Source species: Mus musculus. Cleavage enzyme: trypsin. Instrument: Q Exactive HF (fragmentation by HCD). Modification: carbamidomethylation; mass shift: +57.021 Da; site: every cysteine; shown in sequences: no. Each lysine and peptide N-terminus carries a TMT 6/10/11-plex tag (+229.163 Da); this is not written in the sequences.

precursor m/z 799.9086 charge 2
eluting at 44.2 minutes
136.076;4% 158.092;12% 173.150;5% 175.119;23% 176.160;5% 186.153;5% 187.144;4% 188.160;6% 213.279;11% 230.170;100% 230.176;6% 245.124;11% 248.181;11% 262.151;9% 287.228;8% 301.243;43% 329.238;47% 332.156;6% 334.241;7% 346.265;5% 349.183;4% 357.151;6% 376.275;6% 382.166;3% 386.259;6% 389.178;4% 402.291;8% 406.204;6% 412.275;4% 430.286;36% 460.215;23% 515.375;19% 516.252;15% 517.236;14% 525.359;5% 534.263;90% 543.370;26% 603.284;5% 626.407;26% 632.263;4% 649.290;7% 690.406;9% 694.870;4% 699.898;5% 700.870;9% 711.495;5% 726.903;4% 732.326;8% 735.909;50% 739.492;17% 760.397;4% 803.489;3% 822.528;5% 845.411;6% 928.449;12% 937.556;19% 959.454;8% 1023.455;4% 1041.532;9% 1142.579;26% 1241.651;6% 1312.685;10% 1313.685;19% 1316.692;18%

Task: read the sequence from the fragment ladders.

Given a precursor m/z of 799.9086 and a charge of 2+, the neutral mass equals 1597.803 Da.

Beginning at water plus a proton (19.018), read the y ions from the C-terminus:
y1 175.119: +156.101 = R
y2 262.151: +87.032 = S
y3 349.183: +87.032 = S
y4 406.204: +57.021 = G
y5 534.263: +128.059 = Q
y6 649.290: +115.027 = D
Subtract the last y ion from the whole peptide (MH+): 949.52 = a gap, not read here

b-ion series, N-terminus onward, starting at 1.007 (a proton):
b1 329.238: +328.231 = V with the terminal +229.16
b2 430.286: +101.048 = T
b3 543.370: +113.084 = L/I
b4 690.406: +147.036 = M(+15.99)
b5 803.489: +113.083 = L/I

Given the precursor mass, the b ion at 803.489 and the y ion at 649.290 break bonds that are 147.04 apart: M(+15.99)

For the matched peptide, VTLM(ox)LM(ox)DQGSSR, the calculated mass is 1597.801 Da. The ladders do not distinguish L from I.

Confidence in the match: 99%
Annotated peaks: y1 at 175.119, y2 at 262.151, y3 at 349.183, y4 at 406.204, y5 at 534.263, y6 at 649.290, b1 at 329.238, b2 at 430.286, b3 at 543.370, b4 at 690.406, b5 at 803.489, y1-NH3 at 158.092, y2-NH3 at 245.124, y3-NH3 at 332.156, y4-NH3 at 389.178, y5-H2O at 516.252, y5-NH3 at 517.236, y6-NH3 at 632.263, y7-CH4SO at 732.326, y8-CH4SO at 845.411, b2-H2O at 412.275, b3-H2O at 525.359, b4-CH4SO at 626.407, b5-CH4SO at 739.492, a1 at 301.243, a2 at 402.291, a3 at 515.375, tag ion at 230.170